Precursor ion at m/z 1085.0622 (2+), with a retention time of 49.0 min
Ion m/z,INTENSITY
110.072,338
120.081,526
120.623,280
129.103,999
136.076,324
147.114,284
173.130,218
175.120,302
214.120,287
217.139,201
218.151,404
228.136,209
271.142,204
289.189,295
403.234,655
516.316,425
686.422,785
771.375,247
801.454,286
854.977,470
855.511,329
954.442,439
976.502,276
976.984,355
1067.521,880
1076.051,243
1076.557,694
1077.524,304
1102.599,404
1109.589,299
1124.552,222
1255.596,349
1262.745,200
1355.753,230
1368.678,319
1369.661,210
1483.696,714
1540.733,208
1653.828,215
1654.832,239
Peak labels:
ion	m/z
y1-H2O	129.103
b8	1067.521
y7	686.422
b12	1483.696
precursor-NH3 2+	1076.557
y4	403.234
b7	954.442
y5	516.316
y11	1102.599
y2	218.151
b10	1255.596
imm. Y	136.076
b11	1368.678
y3	289.189
y8	801.454
y1	147.114
b17 2+	976.502
precursor-H2O 2+	1076.051
b14 isotope	1654.832
b9	1124.552
b14	1653.828
int QV	228.136
b13	1540.733
Rank 1: YYRDEQVIGMIDGILNAAK, 99%
Mods: none
Molecular formula: C96H153N25O30S
Calculated mass: 2168.0936 Da
Precursor error: +7.5 ppm
Explained intensity: 66%
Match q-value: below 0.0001
From protein: H(2)/formate:CoB-CoM heterodisulfide,ferredoxin reductase subunit A (hdrA, Q6LWL2)
Organism: Methanococcus maripaludis

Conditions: The study covers Nitratidesulfovibrio vulgaris str. Hildenborough and Methanococcus maripaludis S2. Digestion enzyme: trypsin. The spectra come from Orbitrap Exploris 480, and fragmentation was by HCD.